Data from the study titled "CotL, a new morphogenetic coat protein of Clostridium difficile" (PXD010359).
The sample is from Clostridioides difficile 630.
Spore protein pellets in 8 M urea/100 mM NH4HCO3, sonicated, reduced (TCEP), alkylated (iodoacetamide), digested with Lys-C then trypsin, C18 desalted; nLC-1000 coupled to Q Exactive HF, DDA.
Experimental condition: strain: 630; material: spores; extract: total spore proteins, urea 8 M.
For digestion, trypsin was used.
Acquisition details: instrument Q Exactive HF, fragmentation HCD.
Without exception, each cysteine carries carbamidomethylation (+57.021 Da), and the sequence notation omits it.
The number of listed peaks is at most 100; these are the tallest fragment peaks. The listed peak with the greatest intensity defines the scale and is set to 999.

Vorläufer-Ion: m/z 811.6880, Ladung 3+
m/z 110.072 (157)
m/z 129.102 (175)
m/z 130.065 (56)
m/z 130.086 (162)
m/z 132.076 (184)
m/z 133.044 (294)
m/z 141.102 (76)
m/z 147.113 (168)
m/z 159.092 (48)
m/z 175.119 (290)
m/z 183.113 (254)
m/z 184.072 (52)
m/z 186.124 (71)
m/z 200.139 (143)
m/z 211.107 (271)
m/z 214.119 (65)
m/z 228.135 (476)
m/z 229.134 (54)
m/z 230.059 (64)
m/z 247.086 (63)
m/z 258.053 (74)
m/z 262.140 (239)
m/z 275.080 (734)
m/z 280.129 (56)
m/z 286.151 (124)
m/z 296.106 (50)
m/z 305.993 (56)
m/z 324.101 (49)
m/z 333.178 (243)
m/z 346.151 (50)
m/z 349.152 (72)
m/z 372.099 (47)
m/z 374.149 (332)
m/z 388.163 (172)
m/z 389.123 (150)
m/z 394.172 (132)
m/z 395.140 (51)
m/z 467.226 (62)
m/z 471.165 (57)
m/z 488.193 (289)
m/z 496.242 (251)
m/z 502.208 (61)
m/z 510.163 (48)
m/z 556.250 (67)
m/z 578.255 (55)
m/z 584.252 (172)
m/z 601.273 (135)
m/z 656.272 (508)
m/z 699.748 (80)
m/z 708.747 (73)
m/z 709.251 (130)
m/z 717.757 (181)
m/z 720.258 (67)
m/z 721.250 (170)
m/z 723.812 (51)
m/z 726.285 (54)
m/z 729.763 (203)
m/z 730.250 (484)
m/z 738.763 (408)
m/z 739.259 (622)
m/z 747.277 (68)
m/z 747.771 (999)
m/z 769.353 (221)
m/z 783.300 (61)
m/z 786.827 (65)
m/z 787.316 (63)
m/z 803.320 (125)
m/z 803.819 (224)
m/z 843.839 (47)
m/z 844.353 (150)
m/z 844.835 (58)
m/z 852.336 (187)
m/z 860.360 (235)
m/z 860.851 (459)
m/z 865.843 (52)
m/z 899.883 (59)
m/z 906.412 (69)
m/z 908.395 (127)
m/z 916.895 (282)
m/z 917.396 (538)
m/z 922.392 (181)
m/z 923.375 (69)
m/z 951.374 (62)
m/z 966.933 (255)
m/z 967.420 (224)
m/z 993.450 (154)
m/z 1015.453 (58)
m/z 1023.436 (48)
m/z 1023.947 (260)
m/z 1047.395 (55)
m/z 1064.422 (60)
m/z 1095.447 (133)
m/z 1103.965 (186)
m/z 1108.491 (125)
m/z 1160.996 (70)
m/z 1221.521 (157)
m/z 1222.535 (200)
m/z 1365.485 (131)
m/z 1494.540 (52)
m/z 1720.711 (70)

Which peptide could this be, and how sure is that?
INCNVINCSHNNSHICYADK [firm]

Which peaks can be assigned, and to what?
917.396: y15^2+i, 656.272: y5, 228.135: b2, 374.149: CNV internal, 133.044: immonium C(cam), 488.193: NCNV internal, 916.895: y15^2, 211.107: b2-NH3, 496.242: y4, 333.178: y3, 262.140: y2, 860.360: y14^2, 803.819: y13^2+i, 769.353: y6, 129.102: y1-H2O, 388.163: b3, 584.252: b5-NH3, 147.113: y1, 130.086: y1-NH3, 110.072: immonium H, 1221.521: y10, 993.450: y8, 389.123: NCN internal, 200.139: a2, 601.273: b5, 908.395: y15-NH3^2, 803.320: y13^2, 906.412: y7, 502.208: b4, 395.140: CYA internal, 510.163: CYAD internal, 1023.436: y17^2